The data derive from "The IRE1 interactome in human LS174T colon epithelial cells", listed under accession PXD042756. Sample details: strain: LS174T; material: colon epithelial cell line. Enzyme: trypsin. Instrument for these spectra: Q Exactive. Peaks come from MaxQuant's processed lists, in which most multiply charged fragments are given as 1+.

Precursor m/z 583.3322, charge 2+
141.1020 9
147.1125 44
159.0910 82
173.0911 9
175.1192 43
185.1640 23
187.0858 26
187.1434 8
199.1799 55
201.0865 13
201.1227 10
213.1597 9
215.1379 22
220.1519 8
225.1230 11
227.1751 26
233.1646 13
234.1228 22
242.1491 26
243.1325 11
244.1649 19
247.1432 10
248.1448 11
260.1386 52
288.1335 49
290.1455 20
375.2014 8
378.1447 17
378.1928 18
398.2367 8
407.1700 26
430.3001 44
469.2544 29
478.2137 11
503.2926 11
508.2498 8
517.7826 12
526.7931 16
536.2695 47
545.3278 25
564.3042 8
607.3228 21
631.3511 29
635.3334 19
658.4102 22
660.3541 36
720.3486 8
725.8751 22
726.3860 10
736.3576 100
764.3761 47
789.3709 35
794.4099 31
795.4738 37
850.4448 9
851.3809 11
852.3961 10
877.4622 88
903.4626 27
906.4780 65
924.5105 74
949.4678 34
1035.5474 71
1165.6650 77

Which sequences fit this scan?
IQEHIDLGIK
Estimated confidence: very high, 99%
Alternative assignments: none

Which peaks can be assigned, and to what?
147.1125 y1, 225.1230 b2-NH3, 242.1491 b2, 398.2367 y7++, 430.3001 y4, 508.2498 b4, 517.7826 y9-H2O++, 526.7931 y9++, 545.3278 y5, 658.4102 y6, 736.3576 b6, 795.4738 y7, 924.5105 y8, 1035.5474 y9-NH3

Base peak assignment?
What appears at m/z 736.3576 is b6, namely the first 6 residues (IQEHID), charge 1+.